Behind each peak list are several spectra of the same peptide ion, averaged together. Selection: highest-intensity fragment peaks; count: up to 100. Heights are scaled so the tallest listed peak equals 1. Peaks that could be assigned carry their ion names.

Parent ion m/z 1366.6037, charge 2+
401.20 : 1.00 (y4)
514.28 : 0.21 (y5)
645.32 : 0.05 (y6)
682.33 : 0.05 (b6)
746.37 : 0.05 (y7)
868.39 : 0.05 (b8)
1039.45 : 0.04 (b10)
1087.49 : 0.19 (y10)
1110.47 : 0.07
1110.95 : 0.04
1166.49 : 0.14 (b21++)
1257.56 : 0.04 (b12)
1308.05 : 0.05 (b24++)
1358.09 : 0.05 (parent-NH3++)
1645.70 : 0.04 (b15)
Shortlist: {"C(+57.02)VAHLTGEGNAFC(+57.02)DLPEDTMLPGEV": 0.90}
Molecular formula: C115H178N30O41S3; Organism: Zea mays; Residues the ladder does not order: C1-T6, G7-E8, G9-N10, A11-F12, C13-L15, P16-D18, P22-E24

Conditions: organism=Zea mays. MS/MS fragmentation: CID.